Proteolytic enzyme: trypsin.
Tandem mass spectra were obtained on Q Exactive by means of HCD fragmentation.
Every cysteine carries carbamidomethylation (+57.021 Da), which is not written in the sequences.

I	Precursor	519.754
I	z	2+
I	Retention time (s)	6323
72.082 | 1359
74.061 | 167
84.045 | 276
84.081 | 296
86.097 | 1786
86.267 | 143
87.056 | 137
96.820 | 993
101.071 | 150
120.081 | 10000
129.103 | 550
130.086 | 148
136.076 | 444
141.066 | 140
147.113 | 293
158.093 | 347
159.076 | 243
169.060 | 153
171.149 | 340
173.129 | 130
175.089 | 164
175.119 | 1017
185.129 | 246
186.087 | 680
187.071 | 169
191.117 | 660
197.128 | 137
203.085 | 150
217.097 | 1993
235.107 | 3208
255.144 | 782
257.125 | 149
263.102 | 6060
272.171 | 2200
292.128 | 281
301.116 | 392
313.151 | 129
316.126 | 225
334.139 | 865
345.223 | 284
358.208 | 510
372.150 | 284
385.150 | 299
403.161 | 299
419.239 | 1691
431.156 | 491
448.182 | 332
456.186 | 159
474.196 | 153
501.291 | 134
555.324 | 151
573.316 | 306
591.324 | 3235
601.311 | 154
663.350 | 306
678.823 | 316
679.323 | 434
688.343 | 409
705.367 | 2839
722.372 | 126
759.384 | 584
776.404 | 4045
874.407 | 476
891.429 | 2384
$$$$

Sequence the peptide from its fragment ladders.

The neutral mass is 1037.493 Da for the 2+ precursor at m/z 519.754.

y series | from C-terminus | start H2O + H+ (19.018):
y1 175.119: +156.101 = R
y2 272.171: +97.052 = P
y3 419.239: +147.068 = F
y5 591.324: +172.085 = a gap that fits A + T (order open)
y6 705.367: +114.043 = N
y7 776.404: +71.037 = A
y8 891.429: +115.025 = D
Intact peptide (MH+) less the final y ion: 147.07 = F

Beginning at a proton (1.007), read the b ions from the N-terminus:
b2 263.102: +262.095 = a gap that fits D + F, or M + M (order open)
b3 334.139: +71.037 = A
b4 448.182: +114.043 = N

Putting the steps together: FDAN<172.085>FPR. This is not a full sequence.

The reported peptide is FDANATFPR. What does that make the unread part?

The gap of 172.085 is AT, calculated 172.085.
Its calculated mass is 1037.493 Da, and the precursor gives 1037.493.

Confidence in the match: confident
Fragment assignments: 74.061 [Imm-T] | 87.056 [Imm-N] | 120.081 [Imm-F] | 158.093 [y1-NH3] | 159.076 [int. DA-CO] | 175.119 [y1] | 186.087 [int. AN] | 187.071 [int. DA] | 235.107 [a2] | 255.144 [y2-NH3] | 257.125 [int. ANA] | 263.102 [b2] | 272.171 [y2] | 301.116 [int. DAN] | 316.126 [b3-H2O] | 334.139 [b3] | 372.150 [int. DANA] | 419.239 [y3] | 431.156 [b4-NH3] | 448.182 [b4] | 573.316 [y5-H2O] | 591.324 [y5] | 688.343 [y6-NH3] | 705.367 [y6] | 759.384 [y7-NH3] | 776.404 [y7] | 874.407 [y8-NH3] | 891.429 [y8]